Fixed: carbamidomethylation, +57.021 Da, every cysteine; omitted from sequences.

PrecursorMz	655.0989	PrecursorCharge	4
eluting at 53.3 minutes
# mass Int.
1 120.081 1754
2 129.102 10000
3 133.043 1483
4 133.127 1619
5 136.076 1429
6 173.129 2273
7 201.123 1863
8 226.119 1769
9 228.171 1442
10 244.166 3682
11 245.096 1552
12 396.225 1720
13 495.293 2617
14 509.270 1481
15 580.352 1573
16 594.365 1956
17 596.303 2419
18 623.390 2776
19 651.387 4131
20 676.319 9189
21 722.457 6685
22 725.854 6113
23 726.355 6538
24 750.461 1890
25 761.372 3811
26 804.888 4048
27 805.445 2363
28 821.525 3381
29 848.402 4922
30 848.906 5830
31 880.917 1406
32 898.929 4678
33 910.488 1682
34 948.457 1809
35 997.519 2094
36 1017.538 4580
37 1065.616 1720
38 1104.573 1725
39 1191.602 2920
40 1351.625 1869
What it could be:
#1 VKPQGLVVTSSAVCSSPDYLREPK (very high, 99%)
Modified residues: only the fixed ones
Intensity explained: 83%
Bond coverage: 13 of 23
Measured neutral mass: 2616.366 Da
Matched peaks:
244.166: y2
1017.538: y8
509.270: y8++
1104.573: y9
1191.602: y10
596.303: y10++
1351.625: y11
676.319: y11++
725.854: y12++
761.372: y13++
804.888: y14++
848.402: y15++
898.929: y16++
948.457: y17++
228.171: b2
623.390: b6
722.457: b7
821.525: b8
129.102: y1-H2O
173.129: int(VT-CO)
201.123: int(VT)
226.119: int(PQ)
396.225: int(PQGL)
495.293: int(PQGLV)
594.365: int(PQGLVV)
133.043: C(cam) immonium
136.076: Y immonium
726.355: y12++ iso1
848.906: y15++ iso1

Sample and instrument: Species: Homo sapiens. Sample details: extract: whole proteome; method: triplex SILAC (light/medium/heavy), basic reversed-phase fractionation, Q Exactive; silac mix: light DMSO, medium lenalidomide 1 uM, heavy lenalidomide 10 uM; fraction: 09. The digesting enzyme was trypsin. Fragmentation by HCD.